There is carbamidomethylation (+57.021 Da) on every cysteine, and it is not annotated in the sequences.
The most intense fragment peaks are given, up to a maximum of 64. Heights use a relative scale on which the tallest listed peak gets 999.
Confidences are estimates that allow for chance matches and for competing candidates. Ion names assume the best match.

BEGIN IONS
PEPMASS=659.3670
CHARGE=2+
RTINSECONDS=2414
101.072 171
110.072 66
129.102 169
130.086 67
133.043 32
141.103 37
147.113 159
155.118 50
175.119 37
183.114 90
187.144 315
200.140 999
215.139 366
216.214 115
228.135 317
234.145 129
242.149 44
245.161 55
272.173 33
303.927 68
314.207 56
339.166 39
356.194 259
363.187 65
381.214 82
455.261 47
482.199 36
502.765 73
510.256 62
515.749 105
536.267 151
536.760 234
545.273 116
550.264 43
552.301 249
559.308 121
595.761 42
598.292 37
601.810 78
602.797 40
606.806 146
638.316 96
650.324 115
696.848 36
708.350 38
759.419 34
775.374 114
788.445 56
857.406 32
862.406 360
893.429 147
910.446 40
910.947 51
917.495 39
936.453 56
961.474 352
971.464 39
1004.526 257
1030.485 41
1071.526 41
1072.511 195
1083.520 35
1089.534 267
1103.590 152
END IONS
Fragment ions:
ion	m/z
y1	147.113
y3	363.187
y5	559.308
y7	788.445
y8	917.495
y9	1004.526
y9^2	502.765
y10	1103.590
y10^2	552.301
b2	215.139
b3	314.207
b7	759.419
y1-18	129.102
y1-17	130.086
a2	187.144
Peptide: TLVSEKTPVSEK (very strong)
Modifications: none
Formula: C57H100N14O21
Calculated monoisotopic mass: 1316.7187 Da
Mass error: +0.5 ppm
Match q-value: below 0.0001
From protein: Ladinin-1 (Lad1, P57016)
Position in protein: 181-192
Organism: Mus musculus
Measured neutral mass: 1316.719 Da
Probable co-eluting peptide: NIQVSHQEFSK (2+), giving b2 228.135, y2 234.145, b3 356.194, y3 381.214, b4 455.261, y4 510.256, y5 638.316, y6 775.374, y7 862.406, b8 936.453, y8 961.474, b9 1083.520, y9 1089.534

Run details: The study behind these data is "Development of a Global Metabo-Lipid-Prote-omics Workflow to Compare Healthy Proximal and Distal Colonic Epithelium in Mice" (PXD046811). The origin of the sample is Mus musculus. The sample: genotype: wild type; health: healthy. The peptides result from digestion with trypsin. The instrument in this experiment was Q Exactive HF-X; ions were fragmented by HCD.